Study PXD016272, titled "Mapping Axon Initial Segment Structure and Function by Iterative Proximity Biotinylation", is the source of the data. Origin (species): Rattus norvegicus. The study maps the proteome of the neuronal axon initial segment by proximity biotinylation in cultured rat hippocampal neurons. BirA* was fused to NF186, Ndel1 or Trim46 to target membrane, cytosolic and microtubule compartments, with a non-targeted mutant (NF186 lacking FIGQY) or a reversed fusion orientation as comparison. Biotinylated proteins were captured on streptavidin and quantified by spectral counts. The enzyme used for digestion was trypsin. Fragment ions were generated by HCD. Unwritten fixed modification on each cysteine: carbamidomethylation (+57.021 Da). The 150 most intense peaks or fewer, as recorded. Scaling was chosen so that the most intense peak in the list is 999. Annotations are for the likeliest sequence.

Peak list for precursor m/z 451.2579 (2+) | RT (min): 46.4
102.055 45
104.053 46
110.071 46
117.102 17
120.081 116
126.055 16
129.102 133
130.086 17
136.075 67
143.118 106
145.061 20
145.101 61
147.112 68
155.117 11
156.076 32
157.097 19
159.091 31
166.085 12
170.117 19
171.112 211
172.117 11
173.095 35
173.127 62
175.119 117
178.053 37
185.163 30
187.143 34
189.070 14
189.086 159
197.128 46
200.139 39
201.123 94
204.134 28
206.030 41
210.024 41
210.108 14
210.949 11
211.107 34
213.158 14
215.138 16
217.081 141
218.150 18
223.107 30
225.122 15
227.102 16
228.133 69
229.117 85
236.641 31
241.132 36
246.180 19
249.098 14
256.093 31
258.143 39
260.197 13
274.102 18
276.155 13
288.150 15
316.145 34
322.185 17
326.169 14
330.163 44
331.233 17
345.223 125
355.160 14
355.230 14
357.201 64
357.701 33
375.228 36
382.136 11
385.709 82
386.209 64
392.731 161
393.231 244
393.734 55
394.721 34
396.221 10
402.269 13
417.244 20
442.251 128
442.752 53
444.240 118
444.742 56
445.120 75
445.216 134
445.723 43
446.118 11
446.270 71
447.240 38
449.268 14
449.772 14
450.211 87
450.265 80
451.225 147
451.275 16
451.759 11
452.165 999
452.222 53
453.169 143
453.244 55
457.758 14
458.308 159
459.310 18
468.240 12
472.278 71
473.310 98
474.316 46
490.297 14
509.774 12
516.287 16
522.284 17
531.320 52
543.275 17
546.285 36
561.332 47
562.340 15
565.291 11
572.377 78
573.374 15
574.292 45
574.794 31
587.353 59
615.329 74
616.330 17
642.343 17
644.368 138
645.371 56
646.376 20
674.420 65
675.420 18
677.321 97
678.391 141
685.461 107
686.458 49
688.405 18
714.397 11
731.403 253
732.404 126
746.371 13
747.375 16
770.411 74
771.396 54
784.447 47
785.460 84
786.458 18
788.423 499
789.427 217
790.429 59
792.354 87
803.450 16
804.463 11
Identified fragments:
175.119 y1
345.223 y3
458.308 y4
587.353 y5
644.368 y6
731.403 y7
788.423 y8
171.112 b2
258.143 b3
357.201 y7-H2O²⁺
770.411 y8-H2O
771.396 y8-NH3
385.709 y8-H2O²⁺
143.118 a2
442.251 precursor-H2O²⁺
256.093 internal-SGE-H2O
274.102 internal-SGE
102.055 imm(E)
172.117 b2 13C
357.701 y7-H2O²⁺ 13C
386.209 y8-H2O²⁺ 13C
442.752 precursor-H2O²⁺ 13C
459.310 y4 13C
645.371 y6 13C
646.376 y6 13C2
732.404 y7 13C
789.427 y8 13C
790.429 y8 13C2
Peptide: LGSGELGLR (prob. 99%)
Formula: C38H68N12O13
Monoisotopic mass: 900.5029 Da
Precursor mass error: -1.8 ppm
From protein: Anoctamin (Ano8, A0A8I6GCQ3)
Neutral mass: 900.501 Da
Order taken from the database: G7-L8